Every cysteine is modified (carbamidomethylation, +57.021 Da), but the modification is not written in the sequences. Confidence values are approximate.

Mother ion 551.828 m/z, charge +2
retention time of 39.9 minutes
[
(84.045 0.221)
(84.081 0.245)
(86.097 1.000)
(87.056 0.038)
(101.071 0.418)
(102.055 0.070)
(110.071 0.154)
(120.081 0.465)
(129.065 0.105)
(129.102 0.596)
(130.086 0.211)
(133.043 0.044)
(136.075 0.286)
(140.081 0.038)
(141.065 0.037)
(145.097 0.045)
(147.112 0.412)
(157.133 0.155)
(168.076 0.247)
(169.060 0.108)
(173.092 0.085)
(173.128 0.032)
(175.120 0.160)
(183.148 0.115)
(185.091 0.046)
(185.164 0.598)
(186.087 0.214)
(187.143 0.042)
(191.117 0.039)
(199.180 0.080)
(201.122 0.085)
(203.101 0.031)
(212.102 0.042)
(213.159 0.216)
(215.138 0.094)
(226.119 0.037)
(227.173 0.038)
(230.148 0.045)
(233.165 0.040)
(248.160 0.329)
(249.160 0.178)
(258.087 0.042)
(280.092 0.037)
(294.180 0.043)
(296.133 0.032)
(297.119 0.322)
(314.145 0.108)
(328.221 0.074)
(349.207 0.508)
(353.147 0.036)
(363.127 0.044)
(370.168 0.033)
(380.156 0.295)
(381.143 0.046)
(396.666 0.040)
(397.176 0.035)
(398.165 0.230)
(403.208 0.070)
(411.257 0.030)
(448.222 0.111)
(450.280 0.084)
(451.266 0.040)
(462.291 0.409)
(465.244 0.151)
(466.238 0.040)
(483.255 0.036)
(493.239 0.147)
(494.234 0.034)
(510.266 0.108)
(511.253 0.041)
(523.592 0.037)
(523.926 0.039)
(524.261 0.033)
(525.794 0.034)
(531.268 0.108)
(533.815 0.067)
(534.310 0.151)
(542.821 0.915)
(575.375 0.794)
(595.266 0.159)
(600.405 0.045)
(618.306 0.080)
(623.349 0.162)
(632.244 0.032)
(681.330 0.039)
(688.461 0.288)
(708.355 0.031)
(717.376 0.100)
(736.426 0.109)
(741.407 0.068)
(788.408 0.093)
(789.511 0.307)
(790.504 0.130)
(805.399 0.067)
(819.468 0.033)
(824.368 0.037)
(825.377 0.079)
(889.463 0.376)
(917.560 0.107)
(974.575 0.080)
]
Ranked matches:
1. QGQTILLTTK - near certain, 99%
Modified residues: none
Formula: C48H87N13O16
Calculated mass: 1101.6394 Da
Cleavages seen: 8 of 9
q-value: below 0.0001
Protein match: Oligomycin sensitivity conferral protein (100117146, A0A7M6UP33)
Measured neutral mass: 1101.641 Da
Order not shown by the fragments: Q1-G2
Assignments: imm. Q-NH3 84.05; imm. K-NH3 84.08; imm. L/I 86.10; a1 101.07; y1-H2O 129.10; y1-NH3 130.09; y1 147.11; b2-H2O 168.08; b2-NH3 169.06; internal-TT-H2O 185.09; b2 186.09; internal-TI-CO 187.14; internal-IL-CO 199.18; internal-TT 203.10; internal-TI 215.14; internal-IL 227.17; y2-H2O 230.15; y2 248.16; b3-H2O 296.13; b3-NH3 297.12; b3 314.15; internal-TIL 328.22; y3 349.21; b4-NH3 398.17; y8-H2O(2+) 450.28; y4 462.29; b5-H2O 510.27; b5-NH3 511.25; precursor-H2O(2+) 542.82; y5 575.38; b6-H2O 623.35; y6 688.46; b7-H2O 736.43; y7 789.51; y8 917.56

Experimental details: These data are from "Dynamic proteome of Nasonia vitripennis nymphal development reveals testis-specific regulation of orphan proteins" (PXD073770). The specimen is from Nasonia vitripennis. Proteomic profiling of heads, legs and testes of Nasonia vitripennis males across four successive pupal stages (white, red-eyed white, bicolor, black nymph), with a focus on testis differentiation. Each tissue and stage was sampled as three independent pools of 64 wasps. Protease used: trypsin. The mass spectrometer was Q Exactive HF.